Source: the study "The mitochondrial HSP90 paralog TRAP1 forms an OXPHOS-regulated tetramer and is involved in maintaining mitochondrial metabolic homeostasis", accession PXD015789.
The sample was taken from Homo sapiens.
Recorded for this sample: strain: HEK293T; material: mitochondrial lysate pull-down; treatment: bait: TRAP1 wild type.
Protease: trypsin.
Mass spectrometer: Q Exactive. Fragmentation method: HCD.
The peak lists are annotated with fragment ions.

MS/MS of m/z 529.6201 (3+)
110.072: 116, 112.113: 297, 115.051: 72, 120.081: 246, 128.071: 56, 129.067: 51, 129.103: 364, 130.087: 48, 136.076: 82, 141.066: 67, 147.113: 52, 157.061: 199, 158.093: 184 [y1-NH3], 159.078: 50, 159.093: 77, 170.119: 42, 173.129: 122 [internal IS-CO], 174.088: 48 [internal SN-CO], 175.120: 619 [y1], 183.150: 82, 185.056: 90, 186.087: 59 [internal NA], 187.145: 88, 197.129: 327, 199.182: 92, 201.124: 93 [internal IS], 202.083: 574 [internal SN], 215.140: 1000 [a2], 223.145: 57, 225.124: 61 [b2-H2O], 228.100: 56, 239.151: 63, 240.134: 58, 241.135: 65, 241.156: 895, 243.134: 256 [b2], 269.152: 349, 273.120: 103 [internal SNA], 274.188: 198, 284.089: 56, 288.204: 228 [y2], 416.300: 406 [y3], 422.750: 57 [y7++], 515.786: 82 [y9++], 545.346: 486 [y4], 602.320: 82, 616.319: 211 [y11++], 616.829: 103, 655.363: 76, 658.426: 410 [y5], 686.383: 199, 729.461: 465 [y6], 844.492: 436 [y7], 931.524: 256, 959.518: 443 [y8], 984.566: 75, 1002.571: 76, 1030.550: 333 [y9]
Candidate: ELISNAS(+27.99)DALEKLR
Conf.: probable, 85%
Modifications: formylation on S7 | Matched intensity: 56% | Bond coverage: 11 of 13 | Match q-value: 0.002 | Source protein: Heat shock protein 75 kDa, mitochondrial (TRAP1, Q12931) | Location: 115-128 | Species: Homo sapiens | Order taken from the database: E1-L2, S4-N5